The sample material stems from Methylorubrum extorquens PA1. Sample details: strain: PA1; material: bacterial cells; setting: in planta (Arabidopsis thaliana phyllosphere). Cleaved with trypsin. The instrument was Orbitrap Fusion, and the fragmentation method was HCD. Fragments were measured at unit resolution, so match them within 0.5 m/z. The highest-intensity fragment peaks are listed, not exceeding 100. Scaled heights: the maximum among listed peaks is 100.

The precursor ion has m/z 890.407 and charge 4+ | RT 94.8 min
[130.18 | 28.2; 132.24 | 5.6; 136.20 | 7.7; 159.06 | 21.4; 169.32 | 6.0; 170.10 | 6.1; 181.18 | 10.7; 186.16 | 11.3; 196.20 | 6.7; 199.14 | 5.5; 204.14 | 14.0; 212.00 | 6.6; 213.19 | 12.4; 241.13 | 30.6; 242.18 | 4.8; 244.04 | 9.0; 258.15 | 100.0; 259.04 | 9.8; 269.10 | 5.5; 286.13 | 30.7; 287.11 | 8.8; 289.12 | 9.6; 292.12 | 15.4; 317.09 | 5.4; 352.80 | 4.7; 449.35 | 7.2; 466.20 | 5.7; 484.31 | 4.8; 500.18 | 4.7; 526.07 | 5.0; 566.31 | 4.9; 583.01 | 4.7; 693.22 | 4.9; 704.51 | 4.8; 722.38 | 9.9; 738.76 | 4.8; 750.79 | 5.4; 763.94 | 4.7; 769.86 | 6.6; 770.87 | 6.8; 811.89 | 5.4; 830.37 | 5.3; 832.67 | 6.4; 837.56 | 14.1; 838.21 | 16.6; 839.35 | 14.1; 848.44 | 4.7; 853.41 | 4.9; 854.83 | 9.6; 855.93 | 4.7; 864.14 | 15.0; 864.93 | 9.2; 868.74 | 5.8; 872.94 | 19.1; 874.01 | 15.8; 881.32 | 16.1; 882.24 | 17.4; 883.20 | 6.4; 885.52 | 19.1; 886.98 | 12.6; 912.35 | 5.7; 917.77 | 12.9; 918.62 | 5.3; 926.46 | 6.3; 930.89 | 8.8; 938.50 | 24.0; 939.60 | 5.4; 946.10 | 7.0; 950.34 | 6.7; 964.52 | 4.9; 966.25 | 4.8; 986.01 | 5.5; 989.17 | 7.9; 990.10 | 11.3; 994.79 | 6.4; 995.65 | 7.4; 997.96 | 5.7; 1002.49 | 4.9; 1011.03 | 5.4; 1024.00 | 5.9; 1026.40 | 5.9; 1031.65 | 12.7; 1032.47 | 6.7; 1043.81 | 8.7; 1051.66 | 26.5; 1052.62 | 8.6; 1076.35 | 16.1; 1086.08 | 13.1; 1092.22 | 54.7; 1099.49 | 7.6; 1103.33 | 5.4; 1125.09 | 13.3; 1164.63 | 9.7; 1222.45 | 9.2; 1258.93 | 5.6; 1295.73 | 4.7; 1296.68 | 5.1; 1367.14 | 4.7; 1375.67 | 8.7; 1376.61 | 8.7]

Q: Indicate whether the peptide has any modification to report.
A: Negative.

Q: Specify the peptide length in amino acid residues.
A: Residue count: 29.

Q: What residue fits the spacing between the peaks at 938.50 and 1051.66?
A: The step is 113.16; leucine or isoleucine (L/I) has residue mass 113.08 and matches it.

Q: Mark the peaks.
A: 204.14 y2+ +GK; 466.20 y4+ +FD; 722.38 y6+ +QK; 837.56 y7+ +D; 938.50 y8+ +T; 1051.66 y9+ +L; 1164.63 y10+ +I; 1295.73 y11+ +M; 854.83 y15++; 986.01 y17++ +FD; 1043.81 y18++ +D; 1375.67 y23++; 1092.22 y27+++; 1125.09 y28+++ +V; 286.13 b2+ +WV; 449.35 b3+ +Y; 1011.03 b16++; 130.18 y1-NH3+; 186.16 y2-H2O+; 258.15 a2+; 136.20 imm Y; 159.06 imm W; 939.60 y8+ isotope; 1052.62 y9+ isotope

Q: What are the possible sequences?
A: WVYQMTPHDEWDFDGINEMILTDQKFDGK
Conf.: almost certain